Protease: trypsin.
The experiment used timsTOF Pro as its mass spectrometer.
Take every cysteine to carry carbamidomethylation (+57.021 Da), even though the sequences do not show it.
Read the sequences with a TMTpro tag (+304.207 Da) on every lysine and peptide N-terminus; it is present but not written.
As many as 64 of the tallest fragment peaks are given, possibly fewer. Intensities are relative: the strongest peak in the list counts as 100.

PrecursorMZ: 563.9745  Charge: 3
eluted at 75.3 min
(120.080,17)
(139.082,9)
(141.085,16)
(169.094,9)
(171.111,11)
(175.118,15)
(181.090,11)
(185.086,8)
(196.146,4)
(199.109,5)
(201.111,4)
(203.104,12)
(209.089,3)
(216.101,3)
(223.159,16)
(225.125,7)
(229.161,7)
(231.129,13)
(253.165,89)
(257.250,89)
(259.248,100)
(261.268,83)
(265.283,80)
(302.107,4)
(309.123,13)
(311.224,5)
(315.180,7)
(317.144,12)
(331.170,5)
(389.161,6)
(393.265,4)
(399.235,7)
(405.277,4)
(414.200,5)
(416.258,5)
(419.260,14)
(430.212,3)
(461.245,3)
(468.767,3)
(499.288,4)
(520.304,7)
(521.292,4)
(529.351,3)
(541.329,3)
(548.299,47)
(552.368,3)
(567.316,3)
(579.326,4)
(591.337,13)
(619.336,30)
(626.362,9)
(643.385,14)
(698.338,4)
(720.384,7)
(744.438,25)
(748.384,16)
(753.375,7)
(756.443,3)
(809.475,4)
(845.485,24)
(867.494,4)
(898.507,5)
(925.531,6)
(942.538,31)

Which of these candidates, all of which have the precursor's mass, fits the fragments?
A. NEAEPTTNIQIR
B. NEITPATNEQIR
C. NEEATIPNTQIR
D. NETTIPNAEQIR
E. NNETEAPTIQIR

Option A. Matched b and y ions per candidate: 11 for A, 4 for B, 6 for C, 5 for D and 4 for E.

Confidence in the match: firm, 99%
Fragment matches: 175.118 y1; 317.144 internal TTN; 399.235 y3-NH3; 414.200 internal PTTN; 416.258 y3; 419.260 b1; 520.304 a2; 529.351 y4; 548.299 b2; 591.337 a3; 619.336 b3; 626.362 y5-NH3; 643.385 y5; 720.384 a4; 744.438 y6; 748.384 b4; 845.485 y7; 942.538 y8